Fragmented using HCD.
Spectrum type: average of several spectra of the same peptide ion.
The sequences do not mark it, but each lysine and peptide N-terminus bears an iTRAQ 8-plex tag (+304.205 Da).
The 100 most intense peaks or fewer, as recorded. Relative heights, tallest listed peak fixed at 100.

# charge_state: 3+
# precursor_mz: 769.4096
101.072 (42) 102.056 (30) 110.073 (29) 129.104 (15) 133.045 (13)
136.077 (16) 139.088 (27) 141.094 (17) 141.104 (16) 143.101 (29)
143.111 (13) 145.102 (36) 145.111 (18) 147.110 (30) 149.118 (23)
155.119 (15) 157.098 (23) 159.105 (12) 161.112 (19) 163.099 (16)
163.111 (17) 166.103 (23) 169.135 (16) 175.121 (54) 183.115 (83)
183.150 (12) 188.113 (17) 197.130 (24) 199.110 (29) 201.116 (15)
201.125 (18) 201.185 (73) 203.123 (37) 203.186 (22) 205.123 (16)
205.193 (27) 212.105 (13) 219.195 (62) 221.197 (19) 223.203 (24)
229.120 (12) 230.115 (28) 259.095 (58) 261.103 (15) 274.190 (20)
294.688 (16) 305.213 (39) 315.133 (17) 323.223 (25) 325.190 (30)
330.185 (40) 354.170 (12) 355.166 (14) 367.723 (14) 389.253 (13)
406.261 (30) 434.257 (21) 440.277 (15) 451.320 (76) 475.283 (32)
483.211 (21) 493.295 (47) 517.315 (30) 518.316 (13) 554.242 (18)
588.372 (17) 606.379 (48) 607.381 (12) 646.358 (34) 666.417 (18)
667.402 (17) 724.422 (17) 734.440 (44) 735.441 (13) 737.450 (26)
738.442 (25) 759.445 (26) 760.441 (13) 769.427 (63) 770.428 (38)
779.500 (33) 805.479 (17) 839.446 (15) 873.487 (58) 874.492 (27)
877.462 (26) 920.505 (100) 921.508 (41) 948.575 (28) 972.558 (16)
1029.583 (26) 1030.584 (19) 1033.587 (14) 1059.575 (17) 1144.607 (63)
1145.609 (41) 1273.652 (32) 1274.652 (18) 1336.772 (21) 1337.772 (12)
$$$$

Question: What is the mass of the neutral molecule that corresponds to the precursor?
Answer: Neutral mass = 3 × (m/z − 1.00728) = 2305.207 Da.

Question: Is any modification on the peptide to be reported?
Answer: Yes, the peptide has deamidation on N9.

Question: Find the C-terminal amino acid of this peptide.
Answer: R, arginine.

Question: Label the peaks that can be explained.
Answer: {"175.121": "y1 +R", "389.253": "y3 +TI", "517.315": "y4 +Q", "646.358": "y5 +E", "759.445": "y6 +L", "873.487": "y7 +N", "972.558": "y8 +V", "1029.583": "y9 +G", "1144.607": "y10 +N[+0.9840]", "1273.652": "y11 +E", "406.261": "b1 +T", "493.295": "b2 +S", "606.379": "b3 +L", "734.440": "b4 +Q", "805.479": "b5 +A", "920.505": "b6 +D", "1033.587": "b7 +L", "475.283": "b2-H2O", "588.372": "b3-H2O", "769.427": "parent+++", "315.133": "internal QAD", "101.072": "immonium Q", "102.056": "immonium E", "305.213": "whole tag", "518.316": "y4 M+1", "607.381": "b3 M+1", "735.441": "b4 M+1", "760.441": "y6 M+1", "874.492": "y7 M+1", "921.508": "b6 M+1", "1030.584": "y9 M+1", "1145.609": "y10 M+1", "1274.652": "y11 M+1"}

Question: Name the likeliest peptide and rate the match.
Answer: TSLQADLEN[+0.9840]GVNLEQTIR (99%)

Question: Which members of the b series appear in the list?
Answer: b1, b2, b3, b4, b5, b6 and b7.